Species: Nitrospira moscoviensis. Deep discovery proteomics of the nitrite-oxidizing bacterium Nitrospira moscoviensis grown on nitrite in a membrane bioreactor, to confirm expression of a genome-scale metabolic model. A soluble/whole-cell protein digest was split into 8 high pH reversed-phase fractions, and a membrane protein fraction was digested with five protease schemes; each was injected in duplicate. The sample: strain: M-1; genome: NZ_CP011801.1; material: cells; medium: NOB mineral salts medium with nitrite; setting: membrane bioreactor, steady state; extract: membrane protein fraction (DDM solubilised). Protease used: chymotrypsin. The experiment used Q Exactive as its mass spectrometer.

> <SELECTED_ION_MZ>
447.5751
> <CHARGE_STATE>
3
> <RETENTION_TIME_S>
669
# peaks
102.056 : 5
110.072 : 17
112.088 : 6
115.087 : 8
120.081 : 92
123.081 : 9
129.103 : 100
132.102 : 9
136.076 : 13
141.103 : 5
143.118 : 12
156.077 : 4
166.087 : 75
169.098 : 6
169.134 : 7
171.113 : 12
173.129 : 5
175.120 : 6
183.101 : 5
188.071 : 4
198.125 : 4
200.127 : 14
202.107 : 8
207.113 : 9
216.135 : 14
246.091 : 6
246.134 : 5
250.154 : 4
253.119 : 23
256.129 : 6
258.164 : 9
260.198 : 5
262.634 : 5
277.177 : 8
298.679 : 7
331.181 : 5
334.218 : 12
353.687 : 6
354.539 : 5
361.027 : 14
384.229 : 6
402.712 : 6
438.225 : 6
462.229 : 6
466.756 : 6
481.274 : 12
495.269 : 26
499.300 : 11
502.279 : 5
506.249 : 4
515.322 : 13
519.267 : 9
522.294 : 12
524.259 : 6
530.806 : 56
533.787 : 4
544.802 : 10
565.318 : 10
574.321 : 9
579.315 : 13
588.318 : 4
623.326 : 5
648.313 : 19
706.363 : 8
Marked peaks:
166.087 y1
253.119 y2
519.267 y9²⁺
466.756 b7²⁺
495.269 b8²⁺
544.802 b9²⁺
588.318 b10²⁺
579.315 b10-H2O²⁺
102.056 imm. E
112.088 imm. R-NH3
120.081 imm. F
Possible peptides: {"RFQKRSEGVSF": 0.99}
Mods: none
Calculated mass: 1339.6997 Da
Precursor mass error: +2.8 ppm
Matched intensity: 32%
Bond coverage: 5 of 10
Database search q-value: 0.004
Source protein: Putative TonB-dependent receptor (NITMOv2_0554, A0A0K2G7T3)
Position in protein: 130-140
Organism: Nitrospira moscoviensis